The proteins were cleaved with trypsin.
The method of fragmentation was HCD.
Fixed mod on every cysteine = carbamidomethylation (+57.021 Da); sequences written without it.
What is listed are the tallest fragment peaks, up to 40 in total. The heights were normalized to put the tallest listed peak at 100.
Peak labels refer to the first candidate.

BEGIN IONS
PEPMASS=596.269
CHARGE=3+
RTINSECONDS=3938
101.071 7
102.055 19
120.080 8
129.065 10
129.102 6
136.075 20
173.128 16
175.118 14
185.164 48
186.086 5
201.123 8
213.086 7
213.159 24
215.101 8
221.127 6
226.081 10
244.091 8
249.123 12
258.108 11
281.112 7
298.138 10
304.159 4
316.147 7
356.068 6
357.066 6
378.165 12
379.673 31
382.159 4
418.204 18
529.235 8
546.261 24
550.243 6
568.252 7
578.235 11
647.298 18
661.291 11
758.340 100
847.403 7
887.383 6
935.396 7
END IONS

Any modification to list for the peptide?
Yes. What should be reported: deamidation on Q16.

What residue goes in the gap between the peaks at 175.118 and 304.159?
For a gap of 129.041, the match is glutamine (Q) with deamidation, with residue mass 129.043.

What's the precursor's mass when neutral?
First m/z − 1.00728, then × 3: 1785.785 Da.

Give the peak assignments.
- 175.12: y1+
- 304.16: y2+
- 418.20: y4+
- 546.26: y5+
- 661.29: y6+
- 758.34: y7+
- 379.67: y7++
- 887.38: y8+
- 213.16: b2+
- 529.24: y5-NH3+
- 185.16: a2+
- 129.07: internal AG
- 186.09: internal GQ
- 213.09: internal PD
- 226.08: internal NE-H2O
- 244.09: internal NE
- 258.11: internal AGE
- 101.07: imm(Q)
- 102.06: imm(E)

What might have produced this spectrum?
LVAGEMGQNEPDQGGQ(deam)R - 0.99

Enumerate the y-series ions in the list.
y1, y2, y4, y5, y6, y7 and y8.